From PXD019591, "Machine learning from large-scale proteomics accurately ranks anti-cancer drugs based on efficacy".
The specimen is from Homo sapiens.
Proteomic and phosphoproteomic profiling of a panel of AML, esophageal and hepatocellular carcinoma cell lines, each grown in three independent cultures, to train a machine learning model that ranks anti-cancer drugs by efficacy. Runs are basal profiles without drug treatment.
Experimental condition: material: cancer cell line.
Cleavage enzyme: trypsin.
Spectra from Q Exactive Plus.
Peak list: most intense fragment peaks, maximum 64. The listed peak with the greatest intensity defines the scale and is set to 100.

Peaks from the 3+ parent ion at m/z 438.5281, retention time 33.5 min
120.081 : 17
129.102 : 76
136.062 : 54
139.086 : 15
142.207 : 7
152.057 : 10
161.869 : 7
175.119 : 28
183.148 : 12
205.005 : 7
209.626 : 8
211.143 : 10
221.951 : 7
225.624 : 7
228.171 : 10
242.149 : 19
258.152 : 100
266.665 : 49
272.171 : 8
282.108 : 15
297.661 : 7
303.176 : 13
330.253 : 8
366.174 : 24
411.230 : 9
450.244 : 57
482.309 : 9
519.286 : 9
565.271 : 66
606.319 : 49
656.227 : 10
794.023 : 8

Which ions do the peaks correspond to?
175.119 y1
303.176 y2
450.244 y3
225.624 y3(2+)
565.271 y4
228.171 b2
366.174 y6-H3PO4(2+)
211.143 b2-NH3
120.081 F immonium

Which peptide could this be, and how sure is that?
KVPC(cam)S(ph)PDFQR, very high

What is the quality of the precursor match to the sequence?
Using the theoretical m/z of 438.5285, one obtains an error of -0.8 ppm.

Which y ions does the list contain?
y1, y2, y3 and y4.

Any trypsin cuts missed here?
Count: 1. Location: after K1.

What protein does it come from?
Very large A-kinase anchor protein (CRYBG3, Q68DQ2), residues 391 to 400.